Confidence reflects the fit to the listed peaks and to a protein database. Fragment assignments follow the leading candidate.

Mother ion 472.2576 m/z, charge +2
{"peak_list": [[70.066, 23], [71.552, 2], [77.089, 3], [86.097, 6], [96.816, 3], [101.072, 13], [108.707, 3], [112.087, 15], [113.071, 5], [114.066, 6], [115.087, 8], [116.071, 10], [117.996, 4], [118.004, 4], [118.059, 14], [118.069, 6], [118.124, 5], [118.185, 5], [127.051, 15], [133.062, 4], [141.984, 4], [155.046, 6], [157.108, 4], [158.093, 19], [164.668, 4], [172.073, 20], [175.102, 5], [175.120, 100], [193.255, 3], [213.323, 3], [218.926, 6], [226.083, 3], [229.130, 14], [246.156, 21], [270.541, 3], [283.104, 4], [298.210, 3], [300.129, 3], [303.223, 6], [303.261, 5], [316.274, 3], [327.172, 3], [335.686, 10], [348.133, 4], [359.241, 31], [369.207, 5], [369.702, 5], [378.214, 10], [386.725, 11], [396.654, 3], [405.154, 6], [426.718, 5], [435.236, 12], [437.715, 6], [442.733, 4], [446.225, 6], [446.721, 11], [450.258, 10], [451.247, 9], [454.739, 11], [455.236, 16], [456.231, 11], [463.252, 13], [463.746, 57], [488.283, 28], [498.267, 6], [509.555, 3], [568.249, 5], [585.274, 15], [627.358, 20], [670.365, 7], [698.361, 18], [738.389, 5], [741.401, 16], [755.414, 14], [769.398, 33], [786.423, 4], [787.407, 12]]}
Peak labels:
- y1 +R, 175.120
- y2 +A, 246.156
- y3 +L, 359.241
- y4 +E, 488.283
- y6^2+ +QR, 386.725
- b2 +GN, 172.073
- b3 +Q, 300.129
- b4 +R, 456.231
- b5 +E, 585.274
- b6 +L, 698.361
- b7 +A, 769.398
- y1-18, 157.108
- y1-17, 158.093
- y2-17, 229.130
- y5-17, 627.358
- y6-17, 755.414
- y6-17^2+, 378.214
- y7-17^2+, 435.236
- b2-17, 155.046
- b3-17, 283.104
- b5-17, 568.249
- a6, 670.365
- a7, 741.401
- parent-18^2+, 463.252
- parent-17^2+, 463.746
- imm. L/I, 86.097
- imm. Q, 101.072
- imm. R-17, 112.087
Leading candidate: GNQRELAR
Confidence: 99%
Modifications: none | Molecular formula: C37H66N16O13 | Calculated monoisotopic mass: 942.4995 Da | Precursor mass error: +1.2 ppm | Explained intensity: 63% | Cleavages seen: 6 of 7 | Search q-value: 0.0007 | Neutral mass: 942.501 Da

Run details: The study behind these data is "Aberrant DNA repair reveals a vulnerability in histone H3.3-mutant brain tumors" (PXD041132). Source species: Homo sapiens. Sample conditions: strain: U2OS; material: cells (histone gel bands from total extract). Proteins were proteolysed with trypsin. Data were collected with HCD fragmentation on Q Exactive HF.